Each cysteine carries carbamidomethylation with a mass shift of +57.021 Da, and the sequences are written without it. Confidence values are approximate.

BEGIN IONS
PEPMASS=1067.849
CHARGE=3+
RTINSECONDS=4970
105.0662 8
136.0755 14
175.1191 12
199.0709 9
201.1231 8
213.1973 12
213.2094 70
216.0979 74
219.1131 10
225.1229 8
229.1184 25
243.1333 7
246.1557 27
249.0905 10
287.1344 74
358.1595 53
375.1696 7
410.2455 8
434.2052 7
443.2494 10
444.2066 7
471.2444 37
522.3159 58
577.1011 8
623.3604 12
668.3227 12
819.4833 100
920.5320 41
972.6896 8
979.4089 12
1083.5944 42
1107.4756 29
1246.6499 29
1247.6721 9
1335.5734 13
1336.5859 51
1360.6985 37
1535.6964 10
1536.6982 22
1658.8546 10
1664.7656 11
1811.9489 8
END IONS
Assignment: SQAFLEM[Oxidation]ASEEAAVTM[Oxidation]INYYTPVTPHLR
Probability correct: 0.90
Alternative assignments: -
Bond coverage: 11 of 27; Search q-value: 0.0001; Protein match: Polypyrimidine tract-binding protein 3 (Ptbp3, Q8BHD7); Taxon: Mus musculus; Observed mass: 3200.525 Da; Order taken from the database: S1-Q2, L5-I17, P22-V23, P25-L27
Interpreted peaks: 136.0755 imm Y; 175.1191 y1; 199.0709 b2-NH3; 201.1231 VT internal; 216.0979 b2; 219.1131 AF internal; 225.1229 LE-H2O internal; 243.1333 LE internal; 249.0905 TM[Oxidation] internal; 287.1344 b3; 375.1696 M[Oxidation]IN internal; 410.2455 y7^2; 434.2052 b4; 522.3159 y4; 623.3604 y5; 819.4833 y7; 920.5320 y8; 1083.5944 y9; 1246.6499 y10; 1360.6985 y11

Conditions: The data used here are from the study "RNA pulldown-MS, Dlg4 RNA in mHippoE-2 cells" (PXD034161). The sample analysed here came from Mus musculus. The sample: strain: mHippoE-2; material: hippocampal cell line lysate; extract: RNA pulldown, streptavidin-agarose, biotin elution. Protease: trypsin. MS instrument: Q Exactive HF.